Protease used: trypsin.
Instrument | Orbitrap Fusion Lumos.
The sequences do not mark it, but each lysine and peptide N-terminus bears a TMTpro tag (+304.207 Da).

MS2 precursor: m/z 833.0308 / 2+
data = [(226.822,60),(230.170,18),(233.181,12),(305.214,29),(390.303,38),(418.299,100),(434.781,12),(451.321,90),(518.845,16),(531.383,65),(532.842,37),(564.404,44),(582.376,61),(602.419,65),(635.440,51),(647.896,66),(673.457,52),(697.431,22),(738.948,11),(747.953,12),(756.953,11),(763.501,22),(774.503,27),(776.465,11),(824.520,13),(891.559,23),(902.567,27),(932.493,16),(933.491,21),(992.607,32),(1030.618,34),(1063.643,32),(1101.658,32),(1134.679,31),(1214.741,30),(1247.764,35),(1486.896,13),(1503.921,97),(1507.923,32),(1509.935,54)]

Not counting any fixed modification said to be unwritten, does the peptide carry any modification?
No reportable modification.

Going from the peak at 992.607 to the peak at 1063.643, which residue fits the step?
Measured gap 71.036 versus residue mass 71.037: a match to alanine (A).

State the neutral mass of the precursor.
The calculation (m/z − 1.00728) × 2 returns 1664.047 Da.

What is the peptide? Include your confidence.
ILAATQQALK (99%)

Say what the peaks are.
451.321 is y1, 564.404 is y2, 635.440 is y3, 763.501 is y4, 891.559 is y5, 992.607 is y6, 1063.643 is y7, 1134.679 is y8, 1247.764 is y9, 418.299 is b1, 531.383 is b2, 602.419 is b3, 673.457 is b4, 774.503 is b5, 902.567 is b6, 1030.618 is b7, 1101.658 is b8, 1214.741 is b9, 390.303 is a1, 824.520 is p-NH3²⁺, 305.214 is tag ion